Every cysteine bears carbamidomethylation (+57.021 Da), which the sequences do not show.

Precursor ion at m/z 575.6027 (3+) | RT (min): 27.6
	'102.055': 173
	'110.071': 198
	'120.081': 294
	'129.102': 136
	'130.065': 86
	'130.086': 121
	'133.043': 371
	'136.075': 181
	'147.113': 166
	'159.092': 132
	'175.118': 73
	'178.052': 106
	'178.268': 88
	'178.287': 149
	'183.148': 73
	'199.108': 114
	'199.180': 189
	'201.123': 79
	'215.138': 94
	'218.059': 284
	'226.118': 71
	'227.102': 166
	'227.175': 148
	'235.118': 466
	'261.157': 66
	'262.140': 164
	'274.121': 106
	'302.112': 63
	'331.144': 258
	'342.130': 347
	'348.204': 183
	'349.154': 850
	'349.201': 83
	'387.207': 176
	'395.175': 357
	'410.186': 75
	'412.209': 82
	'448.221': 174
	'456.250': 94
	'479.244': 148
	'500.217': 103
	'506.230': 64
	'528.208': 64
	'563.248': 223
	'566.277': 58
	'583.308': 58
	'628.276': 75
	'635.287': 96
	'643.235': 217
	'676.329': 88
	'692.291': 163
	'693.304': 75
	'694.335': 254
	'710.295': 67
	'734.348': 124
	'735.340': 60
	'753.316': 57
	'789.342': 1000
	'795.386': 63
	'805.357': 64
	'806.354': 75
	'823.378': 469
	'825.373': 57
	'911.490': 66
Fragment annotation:
imm. E 102.055
imm. H 110.071
y1-18 129.102
y1-17 130.086
y1 147.113
imm. W 159.092
internal PE-28 199.108
internal PE 227.102
b2 235.118
y2 262.140
internal DW-28 274.121
internal DW 302.112
internal PED 342.130
b3 348.204
y6^2 395.175
y3 448.221
b4 479.244
internal PEDW 528.208
y4 563.248
b5 566.277
internal PEDWD 643.235
b6-18 676.329
y5 692.291
b6 694.335
y6 789.342
a7 795.386
b7-18 805.357
b7-17 806.354
b7 823.378
Best match: PHLMSQELPEDWDK (0.99)
Modified residues: none
Elemental formula: C76H113N19O25S
Mass error: -0.8 ppm
Intensity explained: 55%
Backbone bonds with an ion: 12 of 13
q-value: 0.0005
Source protein: Protein disulfide-isomerase (P4HB, P07237)
Organism: Homo sapiens
Order not fixed by the main ion series: P1-H2

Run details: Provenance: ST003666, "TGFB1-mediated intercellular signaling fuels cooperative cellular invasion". The sample was obtained from Homo sapiens. Recorded for this sample: material: conditioned medium; strain: follower subpopulation. Protein digestion was performed with trypsin. Which instrument and fragmentation? Thermo Orbitrap Fusion Lumos Tribrid and HCD.